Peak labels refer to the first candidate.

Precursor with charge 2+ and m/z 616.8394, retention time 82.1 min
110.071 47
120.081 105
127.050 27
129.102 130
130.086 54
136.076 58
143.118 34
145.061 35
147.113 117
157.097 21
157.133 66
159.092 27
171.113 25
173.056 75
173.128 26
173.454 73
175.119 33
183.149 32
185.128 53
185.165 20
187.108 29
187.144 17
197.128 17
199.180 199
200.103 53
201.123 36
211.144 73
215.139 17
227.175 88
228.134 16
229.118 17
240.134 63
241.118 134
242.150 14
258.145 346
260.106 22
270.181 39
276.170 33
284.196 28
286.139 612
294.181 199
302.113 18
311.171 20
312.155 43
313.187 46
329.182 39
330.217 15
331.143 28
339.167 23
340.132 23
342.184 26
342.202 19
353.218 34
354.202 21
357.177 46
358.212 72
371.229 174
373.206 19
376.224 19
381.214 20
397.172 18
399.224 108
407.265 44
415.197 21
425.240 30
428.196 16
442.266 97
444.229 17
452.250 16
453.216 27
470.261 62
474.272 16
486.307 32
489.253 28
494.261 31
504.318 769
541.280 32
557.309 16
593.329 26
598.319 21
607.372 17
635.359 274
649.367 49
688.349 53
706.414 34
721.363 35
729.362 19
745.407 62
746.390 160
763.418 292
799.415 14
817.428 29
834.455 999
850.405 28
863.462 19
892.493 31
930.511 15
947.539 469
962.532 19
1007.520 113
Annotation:
* 834.455 = y7
* 504.318 = y4
* 286.139 = b3
* 947.539 = y8
* 258.145 = a3
* 763.418 = y6
* 635.359 = y5
* 199.180 = internal LL-CO
* 294.181 = y2
* 371.229 = a4
* 746.390 = y6-NH3
* 129.102 = y1-H2O
* 147.113 = y1
* 399.224 = b4
* 120.081 = imm. F
* 442.266 = a5
* 227.175 = internal LL
* 173.056 = b2
* 211.144 = internal PL
* 358.212 = internal PLF
* 157.133 = internal LA-CO
* 470.261 = b5
* 130.086 = y1-NH3
* 185.128 = internal LA
* 200.103 = internal AQ
* 313.187 = internal LAQ
* 407.265 = y3
* 145.061 = a2
* 143.118 = internal GL-CO
* 276.170 = y2-H2O
* 486.307 = y4-H2O
* 183.149 = internal PL-CO
* 817.428 = y7-NH3
* 489.253 = internal MPLF
* 284.196 = internal GLL
* 331.143 = internal AQM
* 342.184 = internal MPL
* 171.113 = internal GL
* 260.106 = internal QM
* 598.319 = b6
* 381.214 = b4-H2O
* 729.362 = b7
* 444.229 = internal LAQM
* 452.250 = b5-H2O
* 428.196 = internal AQMP
* 474.272 = y8(2+)
* 930.511 = y8-NH3
ID: N(+0.98)GLLAQMPLFK (0.99)
Mods: deamidation on N1 | Elemental formula: C57H93N13O15S

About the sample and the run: The study's record names Sulfurospirillum multivorans and Sulfurospirillum cavolei NBRC 109482. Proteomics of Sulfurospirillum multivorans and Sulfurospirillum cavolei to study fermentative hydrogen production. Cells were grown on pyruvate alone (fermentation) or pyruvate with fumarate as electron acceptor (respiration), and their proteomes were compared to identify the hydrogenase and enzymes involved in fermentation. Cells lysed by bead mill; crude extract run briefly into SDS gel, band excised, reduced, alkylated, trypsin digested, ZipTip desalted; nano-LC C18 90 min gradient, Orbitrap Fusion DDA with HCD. Experimental condition: material: cells; extract: crude extract, short SDS gel cleanup. Digestion of the proteins employed trypsin. Acquisition details: instrument Orbitrap Fusion, fragmentation HCD.